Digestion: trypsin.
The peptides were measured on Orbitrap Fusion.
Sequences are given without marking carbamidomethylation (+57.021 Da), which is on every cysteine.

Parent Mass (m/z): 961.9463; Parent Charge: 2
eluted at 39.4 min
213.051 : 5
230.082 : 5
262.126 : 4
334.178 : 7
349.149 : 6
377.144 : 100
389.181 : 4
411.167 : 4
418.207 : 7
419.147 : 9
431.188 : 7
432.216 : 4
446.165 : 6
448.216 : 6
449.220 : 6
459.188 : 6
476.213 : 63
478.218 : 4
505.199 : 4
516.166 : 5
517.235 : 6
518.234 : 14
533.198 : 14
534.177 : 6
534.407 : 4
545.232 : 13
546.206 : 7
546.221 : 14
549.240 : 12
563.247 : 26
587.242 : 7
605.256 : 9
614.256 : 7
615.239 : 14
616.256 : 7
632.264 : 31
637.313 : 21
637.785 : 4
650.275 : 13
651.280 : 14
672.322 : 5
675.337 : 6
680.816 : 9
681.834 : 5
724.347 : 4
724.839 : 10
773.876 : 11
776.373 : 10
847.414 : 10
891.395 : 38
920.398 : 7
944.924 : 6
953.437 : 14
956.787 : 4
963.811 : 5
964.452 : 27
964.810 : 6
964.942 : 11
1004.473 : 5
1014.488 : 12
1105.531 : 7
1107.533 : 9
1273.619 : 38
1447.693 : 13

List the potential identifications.
1. DNFVSSPATIDNIMNER (confidence 0.99)

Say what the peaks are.
y3 418.207, y4 549.240, y6 776.373, y7 891.395, y8 1004.473, y9 1105.531, y11 1273.619, y11^2 637.313, y13 1447.693, y13^2 724.347, y14^2 773.876, y15^2 847.414, b3 377.144, b4 476.213, b5 563.247, b6 650.275, y12-NH3^2 672.322, b2-NH3 213.051, b4-NH3 459.188, b5-H2O 545.232, b5-NH3 546.221, b6-H2O 632.264, b10-H2O 1014.488, a3 349.149, a4 448.216, p-NH3^2 953.437, int(FVS) 334.178